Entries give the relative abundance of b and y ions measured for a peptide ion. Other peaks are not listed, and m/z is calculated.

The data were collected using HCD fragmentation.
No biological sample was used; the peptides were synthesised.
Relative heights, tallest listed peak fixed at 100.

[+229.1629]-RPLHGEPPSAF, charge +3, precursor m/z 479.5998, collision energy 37
166.086 74 y1
237.123 13 y2
367.237 12 b4++
386.271 8 b1
395.748 15 b5++
460.269 100 b6++
508.796 95 b7++
518.261 1 y5
557.322 16 b8++
596.408 2 b3
600.838 42 b9++
636.357 11 b10++
733.467 2 b4
790.489 3 b5
919.531 28 b6

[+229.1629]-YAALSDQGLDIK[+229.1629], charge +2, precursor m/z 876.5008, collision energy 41
376.276 95 y1
393.234 93 b1
464.271 100 b2
489.360 90 y2
535.308 100 b3
604.387 22 y3
648.392 43 b4
735.424 15 b5
774.492 12 y5
850.451 44 b6
902.551 11 y6
978.509 11 b7
1017.578 10 y7
1035.531 14 b8
1104.610 13 y8
1217.694 6 y9
1263.642 15 b10

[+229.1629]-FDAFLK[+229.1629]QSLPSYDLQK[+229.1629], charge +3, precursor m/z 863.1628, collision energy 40
376.276 66 y1
377.239 20 b1
492.266 88 b2
504.334 41 y2
540.300 2 y7++
563.303 39 b3
590.860 40 b6++
617.418 71 y3
654.889 54 b7++
698.405 76 b8++
710.371 53 b4
732.445 30 y4
754.948 24 b9++
803.474 2 b10++
823.455 32 b5
846.990 5 b11++
883.017 5 y11++
895.509 17 y5
928.522 2 b12++
939.559 4 y12++
982.541 18 y6
986.035 18 b13++
1013.093 3 y13++
1048.611 5 y14++
1079.593 100 y7
1106.125 3 y15++
1106.606 6 b15++
1180.713 11 b6
1192.677 12 y8
1279.710 15 y9
1308.772 8 b7
1395.804 7 b8
1407.768 7 y10
1508.888 3 b9
1765.026 1 y11

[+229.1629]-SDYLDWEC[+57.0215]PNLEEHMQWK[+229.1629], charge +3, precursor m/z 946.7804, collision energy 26
376.276 43 y1
432.229 25 b2
479.760 36 y5++
544.281 25 y6++
562.355 39 y2
690.414 50 y3
708.377 14 b4
770.893 86 y10++
821.454 61 y4
823.404 71 b5
850.908 39 y11++
958.513 43 y5
1008.469 75 y13++
1009.444 100 b14++
1074.964 54 b15++
1087.556 32 y6
1138.525 50 b7
1138.993 46 b16++
1204.056 25 y16++
1216.598 25 y7
1232.033 25 b17++
1298.556 71 b8
1509.652 11 b10
1540.778 14 y10

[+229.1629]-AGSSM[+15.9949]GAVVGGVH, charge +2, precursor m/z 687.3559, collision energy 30
156.077 100 y1
255.145 11 y2
301.207 7 b1
312.167 7 y3
369.188 31 y4
445.261 4 b3
468.257 14 y5
532.293 5 b4
807.387 13 b7
906.455 17 b8
1005.524 13 b9
1119.567 12 b11
1218.635 22 b12

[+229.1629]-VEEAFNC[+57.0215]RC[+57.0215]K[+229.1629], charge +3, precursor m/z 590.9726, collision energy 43
268.657 4 y2++
329.239 57 b1
346.707 6 y3++
376.276 64 y1
426.723 8 y4++
458.281 56 b2
483.744 4 y5++
536.306 84 y2
557.278 5 y6++
587.324 100 b3
592.797 23 y7++
618.306 6 b8++
657.318 15 y8++
658.361 84 b4
698.321 4 b9++
721.840 16 y9++
805.429 22 b5
852.438 2 y4
919.472 10 b6
966.481 4 y5
1079.503 5 b7
1113.549 4 y6
1184.587 4 y7
1313.629 2 y8

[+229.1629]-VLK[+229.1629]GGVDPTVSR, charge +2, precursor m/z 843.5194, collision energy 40
175.119 15 y1
262.151 3 y2
329.239 10 b1
361.219 2 y3
442.323 5 b2
506.850 1 b6++
559.320 100 y5
564.363 15 b7++
663.413 2 b9++
856.602 2 b4
887.458 3 y9
913.624 2 b5
1012.692 3 b6
1127.719 24 b7
1357.800 2 y11

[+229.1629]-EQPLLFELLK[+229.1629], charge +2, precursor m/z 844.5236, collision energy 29
359.213 40 b1
376.276 45 y1
487.271 100 b2
489.360 20 y2
584.324 4 b3
601.392 5 y8++
602.444 29 y3
665.421 5 y9++
697.408 24 b4
731.486 20 y4
810.492 39 b5
878.555 36 y5
957.561 15 b6
991.639 16 y6
1086.603 26 b7
1104.723 4 y7
1199.687 21 b8
1201.776 75 y8
1312.771 31 b9
1329.834 24 y9

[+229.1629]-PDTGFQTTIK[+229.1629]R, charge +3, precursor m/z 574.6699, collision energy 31
175.119 33 y1
442.250 67 b2
600.319 33 b4
640.880 100 y9++
774.445 50 b10++

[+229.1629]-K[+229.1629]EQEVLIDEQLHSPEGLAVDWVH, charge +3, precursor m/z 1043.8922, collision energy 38
156.077 100 y1
255.145 16 y2
358.739 2 b2++
441.224 6 y3
487.290 17 b4++
536.824 25 b5++
556.251 7 y4
587.428 13 b1
593.366 36 b6++
649.908 16 b7++
655.320 3 y5
707.421 44 b8++
716.471 6 b2
726.357 3 y6
771.943 20 b9++
835.972 36 b10++
844.529 3 b3
892.514 14 b11++
896.462 3 y8
961.043 5 b12++
973.572 11 b4
1004.559 8 b13++
1072.640 10 b5
1122.558 5 y10
1146.118 3 b16++
1185.724 11 b6
1298.808 6 b7
1345.226 3 b20++
1346.649 3 y12
1413.835 9 b8
1542.878 2 b9

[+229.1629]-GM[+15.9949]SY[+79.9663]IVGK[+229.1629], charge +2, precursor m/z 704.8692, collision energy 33
287.192 45 b1
376.276 48 y1
433.297 100 y2
434.227 27 b2
521.259 10 b3
532.366 49 y3
645.450 32 y4
877.373 11 b5
888.479 34 y5
975.511 39 y6
976.441 31 b6
1033.463 12 b7

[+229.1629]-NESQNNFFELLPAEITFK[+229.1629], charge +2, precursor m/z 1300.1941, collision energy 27
344.213 5 b1
376.276 22 y1
473.256 14 b2
523.344 14 y2
560.288 5 b3
624.392 24 y3
688.346 11 b4
737.476 15 y4
802.389 8 b5
866.518 6 y5
916.432 9 b6
937.556 2 y6
1034.608 100 y7
1063.501 14 b7
1147.692 22 y8
1210.569 10 b8
1260.776 12 y9
1339.612 12 b9
1389.819 6 y10
1452.696 13 b10
1536.887 4 y11
1565.780 31 b11
1683.956 2 y12
1975.996 1 b15

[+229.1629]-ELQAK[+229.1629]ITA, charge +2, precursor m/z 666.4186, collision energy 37
191.103 3 y2
359.213 76 b1
472.297 34 b2
514.829 100 b5++
571.371 70 b6++
600.355 47 b3
621.895 41 b7++
661.445 18 y4
671.393 29 b4
732.482 28 y5
860.540 19 y6
973.624 26 y7